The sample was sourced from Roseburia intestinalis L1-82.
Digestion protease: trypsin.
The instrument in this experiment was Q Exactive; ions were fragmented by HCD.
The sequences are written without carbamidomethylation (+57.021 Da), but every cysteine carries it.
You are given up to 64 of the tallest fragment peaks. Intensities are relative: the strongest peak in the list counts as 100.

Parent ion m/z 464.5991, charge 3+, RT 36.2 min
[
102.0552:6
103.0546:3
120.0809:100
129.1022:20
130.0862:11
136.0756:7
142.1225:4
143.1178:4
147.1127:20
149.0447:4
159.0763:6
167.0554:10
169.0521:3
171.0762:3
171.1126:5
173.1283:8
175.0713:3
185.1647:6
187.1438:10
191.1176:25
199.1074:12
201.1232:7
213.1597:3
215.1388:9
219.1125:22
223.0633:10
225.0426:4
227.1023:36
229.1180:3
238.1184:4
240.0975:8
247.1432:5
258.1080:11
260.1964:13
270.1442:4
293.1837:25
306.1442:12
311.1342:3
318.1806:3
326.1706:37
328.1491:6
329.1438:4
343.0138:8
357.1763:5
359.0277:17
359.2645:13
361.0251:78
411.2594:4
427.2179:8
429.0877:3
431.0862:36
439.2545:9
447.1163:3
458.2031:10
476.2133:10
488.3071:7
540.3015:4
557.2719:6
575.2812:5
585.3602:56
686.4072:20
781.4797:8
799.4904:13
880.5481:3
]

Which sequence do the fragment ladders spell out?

Precursor at m/z 464.5991 and 3+, hence neutral mass 1390.775 Da.

From the C-terminus, the y series, with water plus one proton (19.018) as its origin:
y1 147.1127: +128.0949 = K
y2 260.1964: +113.0837 = L/I
y3 359.2645: +99.0681 = V
y4 488.3071: +129.0426 = E
y5 585.3602: +97.0531 = P
y6 686.4072: +101.0470 = T
y7 799.4904: +113.0832 = L/I
The gap from the last y ion to the whole peptide (MH+) is 592.29, which corresponds to a gap that this step does not resolve

b series, read from the N-terminus, starting from a proton (1.007):
b2 219.1125: +218.1052 = a gap (could be A + F, in either order)
b3 306.1442: +87.0317 = S

Given the precursor mass, the b ion at 306.1442 and the y ion at 799.4904 break bonds that are 287.16 apart: a gap (could be M + R, in either order)

Reading, N- to C-terminus: [218.1052]S[287.16]LTPEVLK (unresolved stretches are given as masses). L is written for L/I.

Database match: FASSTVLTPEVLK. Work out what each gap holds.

The gap of 218.1052 is FA, calculated 218.106.
The gap of 287.16 is STV, calculated 287.148.
Its calculated mass is 1390.771 Da, and the precursor gives 1390.775.

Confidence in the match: very high, 99%
Ion assignments: 102.0552 Imm-E, 120.0809 Imm-F, 129.1022 y1-18, 130.0862 y1-17, 147.1127 y1, 159.0763 internal AS, 171.1126 internal TP-28, 173.1283 internal TV-28, 175.0713 internal SS, 185.1647 internal VL-28, 187.1438 internal LT-28, 191.1176 a2, 199.1074 internal TP, 201.1232 internal TV, 213.1597 internal VL, 215.1388 internal LT, 219.1125 b2, 227.1023 internal PE, 229.1180 internal EV, 260.1964 y2, 293.1837 y5^2, 306.1442 b3, 326.1706 internal PEV, 328.1491 internal TPE, 359.2645 y3, 411.2594 internal VLTP, 427.2179 internal TPEV, 439.2545 internal PEVL, 476.2133 b5-18, 488.3071 y4, 575.2812 b6-18, 585.3602 y5, 686.4072 y6, 781.4797 y7-18, 799.4904 y7, 880.5481 y8-18